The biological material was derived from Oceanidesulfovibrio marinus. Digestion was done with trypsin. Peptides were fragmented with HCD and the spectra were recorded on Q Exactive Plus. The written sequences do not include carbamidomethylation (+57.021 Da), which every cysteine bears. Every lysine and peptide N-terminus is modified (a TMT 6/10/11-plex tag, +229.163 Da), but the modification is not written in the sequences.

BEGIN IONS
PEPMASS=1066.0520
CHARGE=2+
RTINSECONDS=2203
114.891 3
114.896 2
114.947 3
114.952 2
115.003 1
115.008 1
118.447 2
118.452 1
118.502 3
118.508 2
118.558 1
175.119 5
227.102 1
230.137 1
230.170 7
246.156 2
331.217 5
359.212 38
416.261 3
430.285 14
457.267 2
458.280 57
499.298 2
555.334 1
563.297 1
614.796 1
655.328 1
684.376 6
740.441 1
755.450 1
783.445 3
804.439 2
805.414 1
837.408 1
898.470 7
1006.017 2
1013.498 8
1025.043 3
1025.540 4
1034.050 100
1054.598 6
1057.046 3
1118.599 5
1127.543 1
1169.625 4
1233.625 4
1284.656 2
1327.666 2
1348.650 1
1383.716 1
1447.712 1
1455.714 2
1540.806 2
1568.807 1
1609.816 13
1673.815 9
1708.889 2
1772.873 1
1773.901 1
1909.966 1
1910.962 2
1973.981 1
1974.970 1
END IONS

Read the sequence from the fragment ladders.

Neutral precursor mass: 2130.089 Da, from m/z 1066.0520 at charge 2+.

y fragments, read from the C-terminus, starting with one water and one proton (19.018):
y1 175.119: +156.101 = R
y2 246.156: +71.037 = A
y4 416.261: +170.105 = maybe A + V, or G + L/I; order not shown
y5 563.297: +147.036 = M(+15.99)
y7 804.439: +241.142 = maybe L/I + Q; order not shown
y ion 1118.599: +314.160 = an unassigned stretch
y ion 1233.625: +115.026 = D
y ion 1348.650: +115.025 = D
y ion 1447.712: +99.062 = V
y ion 1673.815: +226.103 = maybe E + P; order not shown
Gap between the last y ion and the whole peptide (MH+): 457.28 = maybe D + L/I, or E + V, after taking off the terminal +229.16; order not shown

Reading the b ions from the N-terminus, with a proton (1.007) as the start:
b1 359.212: +358.205 = E with the terminal +229.16
b2 458.280: +99.068 = V
b3 555.334: +97.054 = P
b4 684.376: +129.042 = E
b5 783.445: +99.069 = V
b6 898.470: +115.025 = D
b7 1013.498: +115.028 = D
b8 1127.543: +114.045 = N
b10 1327.666: +200.123 = maybe L/I + S, or T + V; order not shown
b11 1455.714: +128.048 = Q
b12 1568.807: +113.093 = L/I

These singly charged ions give only part of the sequence: EVPEVDDN[200.123]QLM[Oxidation][170.105]AR. Read L as L or I.

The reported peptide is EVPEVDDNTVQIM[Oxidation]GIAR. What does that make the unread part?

The gap of 200.123 is TV, calculated 200.116.
The gap of 170.105 is GI, calculated 170.106.
The peptide's calculated mass is 2130.083 Da.

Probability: 0.99
Labelled peaks:
| m/z | ion |
|---|---|
| 175.12 | y1 |
| 246.16 | y2 |
| 416.26 | y4 |
| 563.30 | y5 |
| 804.44 | y7 |
| 1118.60 | y10 |
| 1233.63 | y11 |
| 1348.65 | y12 |
| 1447.71 | y13 |
| 1673.82 | y15 |
| 837.41 | y15++ |
| 359.21 | b1 |
| 458.28 | b2 |
| 555.33 | b3 |
| 684.38 | b4 |
| 783.45 | b5 |
| 898.47 | b6 |
| 1013.50 | b7 |
| 1127.54 | b8 |
| 1327.67 | b10 |
| 1455.71 | b11 |
| 1568.81 | b12 |
| 499.30 | y5-CH4SO |
| 740.44 | y7-CH4SO |
| 1054.60 | y10-CH4SO |
| 1169.63 | y11-CH4SO |
| 1284.66 | y12-CH4SO |
| 1383.72 | y13-CH4SO |
| 1609.82 | y15-CH4SO |
| 805.41 | y15-CH4SO++ |
| 1708.89 | y16-CH4SO |
| 331.22 | a1 |
| 430.29 | a2 |
| 755.45 | a5 |
| 1540.81 | a12 |
| 1034.05 | precursor-CH4SO++ |
| 1057.05 | precursor-H2O++ |
| 227.10 | internal PE |
| 230.17 | whole tag |